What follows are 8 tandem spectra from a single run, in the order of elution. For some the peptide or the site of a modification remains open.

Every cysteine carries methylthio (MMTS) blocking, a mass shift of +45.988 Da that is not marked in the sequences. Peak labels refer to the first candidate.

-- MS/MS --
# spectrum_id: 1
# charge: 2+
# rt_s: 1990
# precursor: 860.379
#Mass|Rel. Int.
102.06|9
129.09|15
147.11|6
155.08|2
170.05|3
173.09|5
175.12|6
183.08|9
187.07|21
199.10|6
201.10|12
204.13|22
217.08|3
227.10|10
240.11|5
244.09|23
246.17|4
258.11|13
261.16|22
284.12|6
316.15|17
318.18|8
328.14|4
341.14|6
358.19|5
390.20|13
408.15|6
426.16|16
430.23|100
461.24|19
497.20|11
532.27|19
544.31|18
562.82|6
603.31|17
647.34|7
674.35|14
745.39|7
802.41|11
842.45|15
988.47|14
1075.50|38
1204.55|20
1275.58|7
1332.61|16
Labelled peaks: 147.11: y1 +K; 204.13: y2 +G; 261.16: y3 +G; 390.20: y4 +E; 461.24: y5 +A; 532.27: y6 +A; 603.31: y7 +A; 674.35: y8 +A; 745.39: y9 +A; 802.41: y10 +G; 988.47: y12 +EG; 1075.50: y13 +S; 1204.55: y14 +E; 1275.58: y15 +A; 1332.61: y16 +G; 258.11: b3 +EAG; 426.16: b5-H2O; 497.20: b6-H2O; 102.06: a1; 173.09: a2; 187.07: internal-GE; 217.08: internal-ES; 244.09: internal-GEG
Interpretation: EAGEGAESEGGAAAAAEGGK as its M+1 isotope
Match confidence: 0.99
Other candidates: n/a

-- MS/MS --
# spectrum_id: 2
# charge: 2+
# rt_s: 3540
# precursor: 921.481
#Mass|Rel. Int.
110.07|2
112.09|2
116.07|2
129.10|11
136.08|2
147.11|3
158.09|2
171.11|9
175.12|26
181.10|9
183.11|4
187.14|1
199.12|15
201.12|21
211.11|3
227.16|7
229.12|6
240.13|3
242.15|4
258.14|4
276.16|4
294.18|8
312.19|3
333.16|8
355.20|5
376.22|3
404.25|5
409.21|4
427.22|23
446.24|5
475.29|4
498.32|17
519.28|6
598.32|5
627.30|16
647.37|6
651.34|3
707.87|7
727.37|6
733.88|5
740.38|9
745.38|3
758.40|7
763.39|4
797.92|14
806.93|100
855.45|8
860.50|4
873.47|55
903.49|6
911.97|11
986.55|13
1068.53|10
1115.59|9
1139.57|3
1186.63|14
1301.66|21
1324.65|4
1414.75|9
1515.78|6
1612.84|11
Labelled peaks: 147.11: y1 +K; 276.16: y2 +E; 404.25: y3 +K; 519.28: y4 +D; 647.37: y5 +K; 873.47: y7 +PE; 986.55: y8 +I; 1115.59: y9 +E; 1186.63: y10 +A; 1301.66: y11 +D; 651.34: y11++; 1414.75: y12 +L; 707.87: y12++; 1515.78: y13 +T; 758.40: y13++; 1612.84: y14 +P; 806.93: y14++; 229.12: b2 +EV; 427.22: b4 +PT; 129.10: y1-H2O; 258.14: y2-H2O; 797.92: y14-H2O++; 211.11: b2-H2O; 409.21: b4-H2O; 201.12: a2; 911.97: precursor-H2O++; 294.18: internal-PTL-H2O; 312.19: internal-PTL; 355.20: internal-PEK; 598.32: internal-PEKDK; 627.30: internal-PTLDAE; 727.37: internal-PEKDKE
Interpretation: EVPTLDAEIPEKDKEK as its M+1 isotope
Match confidence: 0.99
Other candidates: n/a

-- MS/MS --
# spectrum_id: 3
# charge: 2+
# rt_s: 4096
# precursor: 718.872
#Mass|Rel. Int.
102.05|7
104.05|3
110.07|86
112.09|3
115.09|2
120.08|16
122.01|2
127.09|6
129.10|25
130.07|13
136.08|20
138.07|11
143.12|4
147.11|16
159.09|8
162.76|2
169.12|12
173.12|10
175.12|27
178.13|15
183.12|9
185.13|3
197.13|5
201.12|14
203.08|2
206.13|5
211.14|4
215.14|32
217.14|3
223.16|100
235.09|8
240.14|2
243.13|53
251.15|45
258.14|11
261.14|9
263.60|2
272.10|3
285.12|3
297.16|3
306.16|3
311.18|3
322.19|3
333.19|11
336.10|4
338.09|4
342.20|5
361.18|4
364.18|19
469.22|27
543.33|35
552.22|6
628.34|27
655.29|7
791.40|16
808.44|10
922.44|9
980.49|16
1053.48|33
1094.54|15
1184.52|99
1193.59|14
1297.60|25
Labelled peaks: 147.11: y1 +K; 333.19: y2 +W; 543.33: y4 +PL; 808.44: y7 +GAH; 980.49: y9 +GD; 1094.54: y10 +N; 243.13: b2 +IE; 342.20: b3 +V; 215.14: a2; 102.05: imm(E); 110.07: imm(H)
Interpretation: IEVNGDGAHPLWK as its M+1 isotope
Match confidence: 0.99
Other candidates: n/a

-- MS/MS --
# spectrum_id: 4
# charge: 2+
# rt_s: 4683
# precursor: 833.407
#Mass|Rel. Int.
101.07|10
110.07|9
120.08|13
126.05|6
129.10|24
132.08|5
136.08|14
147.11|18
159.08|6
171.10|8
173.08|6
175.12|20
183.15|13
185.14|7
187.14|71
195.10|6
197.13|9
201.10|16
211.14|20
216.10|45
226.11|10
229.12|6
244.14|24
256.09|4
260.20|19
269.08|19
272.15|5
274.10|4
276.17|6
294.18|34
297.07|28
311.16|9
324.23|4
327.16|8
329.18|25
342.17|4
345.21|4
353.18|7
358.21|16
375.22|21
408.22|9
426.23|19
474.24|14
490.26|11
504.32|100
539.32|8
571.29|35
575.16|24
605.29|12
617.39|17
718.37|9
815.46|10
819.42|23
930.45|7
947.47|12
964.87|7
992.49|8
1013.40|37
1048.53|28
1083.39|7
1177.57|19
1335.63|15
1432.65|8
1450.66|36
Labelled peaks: 175.12: y1 +R; 490.26: y4 +DLS; 605.29: y5 +D; 718.37: y6 +I; 819.42: y7 +T; 947.47: y8 +Q; 1048.53: y9 +T; 1177.57: y10 +E; 1335.63: y12 +GT; 1450.66: y13 +D; 244.14: y2-H2O; 930.45: y8-NH3; 1432.65: y13-H2O; 197.13: b2-H2O; 187.14: a2; 256.09: internal-DGT-H2O; 274.10: internal-DGT; 101.07: imm(Q)
Interpretation: TIDGTETQTIDDLSR as its M+1 isotope
Match confidence: 0.99
Other candidates: n/a

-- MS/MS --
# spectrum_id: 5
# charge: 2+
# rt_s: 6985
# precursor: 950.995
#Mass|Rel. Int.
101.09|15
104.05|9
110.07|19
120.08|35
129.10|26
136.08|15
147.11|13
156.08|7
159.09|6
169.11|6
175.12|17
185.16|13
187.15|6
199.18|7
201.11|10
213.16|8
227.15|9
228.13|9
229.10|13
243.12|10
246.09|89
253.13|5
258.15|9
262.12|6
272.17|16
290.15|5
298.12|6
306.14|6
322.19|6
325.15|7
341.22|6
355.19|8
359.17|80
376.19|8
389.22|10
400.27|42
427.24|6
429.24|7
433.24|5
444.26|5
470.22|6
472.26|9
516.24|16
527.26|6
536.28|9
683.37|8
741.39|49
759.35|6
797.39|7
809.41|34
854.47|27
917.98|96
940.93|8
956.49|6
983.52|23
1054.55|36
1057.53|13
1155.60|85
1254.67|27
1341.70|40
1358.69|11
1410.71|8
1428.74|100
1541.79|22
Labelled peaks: 175.12: y1 +R; 272.17: y2 +P; 400.27: y3 +K; 741.39: y6 +PED; 854.47: y7 +L; 983.52: y8 +E; 1054.55: y9 +A; 1155.60: y10 +T; 1254.67: y11 +V; 1341.70: y12 +S; 1428.74: y13 +S; 246.09: b2 +MN; 359.17: b3 +L; 472.26: b4 +I; 1410.71: y13-H2O; 444.26: a4; 228.13: internal-NL; 341.22: internal-NLI; 470.22: internal-PEDK; 104.05: imm(M)
Interpretation: MNLISSVTAELPEDKPR as its M+1 isotope
Match confidence: 0.99
Other candidates: n/a

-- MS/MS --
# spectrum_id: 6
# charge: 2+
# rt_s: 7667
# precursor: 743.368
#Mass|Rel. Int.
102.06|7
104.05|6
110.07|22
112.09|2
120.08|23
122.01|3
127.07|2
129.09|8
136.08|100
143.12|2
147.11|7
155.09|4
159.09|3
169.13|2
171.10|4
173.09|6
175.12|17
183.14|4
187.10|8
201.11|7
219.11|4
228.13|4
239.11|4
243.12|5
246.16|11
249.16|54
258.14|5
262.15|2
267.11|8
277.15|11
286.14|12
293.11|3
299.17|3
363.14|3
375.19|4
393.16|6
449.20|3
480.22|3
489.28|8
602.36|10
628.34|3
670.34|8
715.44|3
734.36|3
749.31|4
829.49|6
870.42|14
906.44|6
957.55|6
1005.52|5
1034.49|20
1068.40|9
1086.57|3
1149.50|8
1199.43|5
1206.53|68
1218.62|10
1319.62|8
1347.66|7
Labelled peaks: 175.12: y1 +R; 906.44: y7; 1005.52: y8 +V; 1218.62: y10 +NV; 1347.66: y11 +E; 267.11: b2 +HE; 480.22: b4 +NV; 1086.57: y9-H2O; 363.14: b3-H2O; 239.11: a2; 734.36: precursor-NH3++; 102.06: imm(E); 110.07: imm(H); 112.09: imm(R-NH3)
Interpretation: HENVVNLIEICR as its M+1 isotope
Match confidence: 0.50
Other candidates: other, probability 0.50

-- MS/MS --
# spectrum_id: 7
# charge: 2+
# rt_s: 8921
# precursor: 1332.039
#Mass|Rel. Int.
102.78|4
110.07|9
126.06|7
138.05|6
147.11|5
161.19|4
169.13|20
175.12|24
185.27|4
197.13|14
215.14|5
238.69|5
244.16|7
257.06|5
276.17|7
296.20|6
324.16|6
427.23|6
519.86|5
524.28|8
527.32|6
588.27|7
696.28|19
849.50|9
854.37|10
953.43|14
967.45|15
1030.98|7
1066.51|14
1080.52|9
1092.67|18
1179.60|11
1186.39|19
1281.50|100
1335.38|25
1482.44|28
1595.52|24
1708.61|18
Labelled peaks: 175.12: y1 +R; 696.28: y6; 1186.39: y10; 1335.38: y11 +C; 1482.44: y12 +F; 1595.52: y13 +L; 1708.61: y14 +L; 1281.50: y21++; 197.13: b2 +VP; 953.43: b8; 1066.51: b9 +L; 1179.60: b10 +L; 276.17: b3-H2O; 169.13: a2; 324.16: internal-PPE; 588.27: internal-PPEYT; 110.07: imm(H)
Interpretation: VPPEYTHELLFCPCEDTACAER as its M+2 isotope
Match confidence: 0.90
Other candidates: n/a

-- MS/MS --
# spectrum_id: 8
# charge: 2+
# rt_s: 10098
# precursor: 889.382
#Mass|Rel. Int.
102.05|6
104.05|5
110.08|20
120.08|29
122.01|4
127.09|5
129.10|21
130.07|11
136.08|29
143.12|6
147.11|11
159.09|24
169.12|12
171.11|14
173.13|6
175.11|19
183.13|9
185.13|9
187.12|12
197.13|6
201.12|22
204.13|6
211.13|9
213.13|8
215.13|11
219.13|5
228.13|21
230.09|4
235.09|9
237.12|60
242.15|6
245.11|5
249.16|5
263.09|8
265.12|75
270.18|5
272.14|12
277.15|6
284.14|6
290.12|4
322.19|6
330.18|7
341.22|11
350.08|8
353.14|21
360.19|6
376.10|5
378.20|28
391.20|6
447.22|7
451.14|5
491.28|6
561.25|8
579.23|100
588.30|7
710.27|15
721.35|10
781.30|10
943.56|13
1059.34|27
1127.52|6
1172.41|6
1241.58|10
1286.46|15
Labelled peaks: 147.11: y1 +K; 204.13: y2 +G; 353.14: y3 +C; 579.23: y5 +PE; 710.27: y6 +M; 781.30: y7 +A; 1059.34: y9 +CE; 1172.41: y10 +I; 1286.46: y11 +N; 265.12: b2 +TY; 378.20: b3 +L; 491.28: b4 +L; 360.19: b3-H2O; 588.30: b5-NH3; 237.12: a2; 228.13: internal-LN; 235.09: internal-IC-CO; 249.16: internal-YL-CO; 263.09: internal-IC; 277.15: internal-YL; 341.22: internal-LLN; 350.08: internal-CEA; 376.10: internal-PEC; 102.05: imm(E); 104.05: imm(M); 136.08: imm(Y)
Interpretation: TYLLNICEAMPECGK as its M+1 isotope
Match confidence: 0.99
Other candidates: n/a

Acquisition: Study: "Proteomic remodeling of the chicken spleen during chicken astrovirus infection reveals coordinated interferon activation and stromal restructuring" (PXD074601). The sample originates from Gallus gallus. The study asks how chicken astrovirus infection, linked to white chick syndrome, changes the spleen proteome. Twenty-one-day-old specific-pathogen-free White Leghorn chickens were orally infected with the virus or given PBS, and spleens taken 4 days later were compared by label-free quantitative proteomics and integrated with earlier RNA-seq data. Sample conditions: strain: specific-pathogen-free White Leghorn; material: spleen; time: 4 days post-infection. The digestion used trypsin. The spectra were recorded on Q Exactive.